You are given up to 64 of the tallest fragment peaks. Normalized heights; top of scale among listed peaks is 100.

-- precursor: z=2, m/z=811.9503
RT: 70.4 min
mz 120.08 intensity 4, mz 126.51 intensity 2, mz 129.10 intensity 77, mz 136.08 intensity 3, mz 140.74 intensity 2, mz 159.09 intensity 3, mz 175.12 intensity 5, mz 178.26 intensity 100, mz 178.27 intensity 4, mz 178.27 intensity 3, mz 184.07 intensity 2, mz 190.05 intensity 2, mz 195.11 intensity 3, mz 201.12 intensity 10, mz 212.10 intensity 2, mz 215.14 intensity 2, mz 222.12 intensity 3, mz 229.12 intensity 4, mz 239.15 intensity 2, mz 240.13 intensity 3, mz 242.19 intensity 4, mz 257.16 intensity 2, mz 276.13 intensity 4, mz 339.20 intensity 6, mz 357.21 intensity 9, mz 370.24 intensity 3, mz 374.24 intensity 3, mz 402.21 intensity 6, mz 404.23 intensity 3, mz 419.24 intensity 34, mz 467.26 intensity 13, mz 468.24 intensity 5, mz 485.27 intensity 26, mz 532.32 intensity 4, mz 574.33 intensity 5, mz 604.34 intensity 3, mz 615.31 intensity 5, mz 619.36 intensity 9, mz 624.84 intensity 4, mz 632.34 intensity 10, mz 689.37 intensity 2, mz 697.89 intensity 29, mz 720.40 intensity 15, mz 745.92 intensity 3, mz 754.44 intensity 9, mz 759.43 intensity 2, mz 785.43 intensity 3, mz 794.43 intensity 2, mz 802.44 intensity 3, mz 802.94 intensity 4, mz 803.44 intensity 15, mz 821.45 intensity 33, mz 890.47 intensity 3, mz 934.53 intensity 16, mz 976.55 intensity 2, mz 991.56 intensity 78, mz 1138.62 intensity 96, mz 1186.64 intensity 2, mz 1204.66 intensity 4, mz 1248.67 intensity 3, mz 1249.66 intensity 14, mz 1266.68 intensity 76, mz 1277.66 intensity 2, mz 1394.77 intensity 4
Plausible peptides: {"DLKQFGLTTSIPFR": "secure"}
Formula: C75H119N19O21; Calculated mass: 1621.8828 Da; Matched intensity: 71%; Cleavages seen: 12 of 13; Source protein: Laminin subunit alpha-2 (LAMA2, P24043); Location: 3072-3085; Taxon: Homo sapiens; Measured neutral mass: 1621.886 Da; Stretches of unproven order: P12-F13
Ion assignments: imm F = 120.08, y1 = 175.12, a2 = 201.12, internal-LT = 215.14, b2 = 229.12, internal-LK = 242.19, internal-KQ = 257.16, internal-QF = 276.13, b3-H2O = 339.20, b3 = 357.21, internal-LKQ = 370.24, y3-NH3 = 402.21, internal-KQF = 404.23, y3 = 419.24, b4-H2O = 467.26, b4-NH3 = 468.24, b4 = 485.27, y4 = 532.32, a5 = 604.34, b5-NH3 = 615.31, y5 = 619.36, y11-H2O++ = 624.84, b5 = 632.34, y12++ = 697.89, y6 = 720.40, y13-NH3++ = 745.92, y13++ = 754.44, b7 = 802.44, parent-H2O++ = 802.94, parent-NH3++ = 803.44, y7 = 821.45, y8 = 934.53, y9 = 991.56, y10 = 1138.62, b11-H2O = 1186.64, b11 = 1204.66, y11-H2O = 1248.67, y11-NH3 = 1249.66, y11 = 1266.68, y12 = 1394.77

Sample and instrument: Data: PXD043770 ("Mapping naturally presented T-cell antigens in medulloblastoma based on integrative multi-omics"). Organism(s): Homo sapiens. Sample conditions: material: brain tumor tissue; clinical group: medulloblastoma; extract: HLA class II immunoprecipitation (Tü39 and L243). No protease step here; the peptides were measured undigested. MS instrument: Orbitrap Fusion Lumos | fragmentation: HCD.